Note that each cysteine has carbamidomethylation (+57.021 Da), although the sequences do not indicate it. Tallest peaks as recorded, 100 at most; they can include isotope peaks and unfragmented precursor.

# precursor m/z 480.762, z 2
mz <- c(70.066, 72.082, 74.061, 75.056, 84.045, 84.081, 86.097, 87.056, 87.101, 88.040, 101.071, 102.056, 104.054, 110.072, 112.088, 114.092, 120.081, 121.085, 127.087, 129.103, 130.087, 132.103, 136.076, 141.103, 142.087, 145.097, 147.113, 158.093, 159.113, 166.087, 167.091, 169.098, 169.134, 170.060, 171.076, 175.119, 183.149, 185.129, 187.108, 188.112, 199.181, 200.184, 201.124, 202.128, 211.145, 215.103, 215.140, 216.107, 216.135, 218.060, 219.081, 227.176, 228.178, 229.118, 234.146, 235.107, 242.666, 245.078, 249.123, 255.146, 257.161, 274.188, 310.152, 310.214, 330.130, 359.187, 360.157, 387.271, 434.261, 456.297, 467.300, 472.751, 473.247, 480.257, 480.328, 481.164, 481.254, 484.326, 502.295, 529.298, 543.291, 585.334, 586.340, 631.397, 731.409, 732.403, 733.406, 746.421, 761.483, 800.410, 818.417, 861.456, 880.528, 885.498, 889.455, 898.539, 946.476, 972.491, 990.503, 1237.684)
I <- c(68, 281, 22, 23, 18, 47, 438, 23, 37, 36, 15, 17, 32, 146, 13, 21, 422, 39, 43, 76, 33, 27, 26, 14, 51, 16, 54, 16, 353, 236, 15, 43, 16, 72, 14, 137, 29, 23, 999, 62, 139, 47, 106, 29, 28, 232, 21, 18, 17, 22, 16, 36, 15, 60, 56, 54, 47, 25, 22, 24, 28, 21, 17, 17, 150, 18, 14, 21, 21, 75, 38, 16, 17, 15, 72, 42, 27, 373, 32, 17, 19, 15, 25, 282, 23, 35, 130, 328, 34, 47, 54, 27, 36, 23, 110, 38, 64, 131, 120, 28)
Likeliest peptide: DVDFPIVR
Certainty: almost certain
Molecular formula: C44H69N11O13
Intensity explained: 54%
Cleavages seen: 6 of 7
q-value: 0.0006
Species: Sordaria macrospora
Ion assignments:
70.066: imm(P)
72.082: imm(V)
86.097: imm(L/I)
87.101: imm(L/I) iso1
88.040: a1
112.088: imm(R-NH3)
120.081: imm(F)
121.085: imm(F) iso1
158.093: y1-NH3
175.119: y1
183.149: internal PI-CO
187.108: a2
188.112: a2 iso1
211.145: internal PI
215.103: b2
216.107: b2 iso1
242.666: y4(2+)
257.161: y2-NH3
274.188: y2
310.214: internal PIV
330.130: b3
360.157: internal DFP
387.271: y3
467.300: y4-NH3
484.326: y4
631.397: y5
746.421: y6

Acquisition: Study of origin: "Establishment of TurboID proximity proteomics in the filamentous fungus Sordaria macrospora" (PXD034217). In terms of species, the sample is from Sordaria macrospora. Sample details: material: mycelium; medium: Sordaria Westergaard's medium with 50 nM biotin and 40 mg/L arginine; time: 4 days growth; treatment: biotin boost 10 µM, 30 min; extract: biotin affinity purification (Strep-Tactin). Proteolysis: trypsin. Recorded on Q Exactive HF. Fragment peaks have been charge-reduced to 1+ wherever their charge could be determined.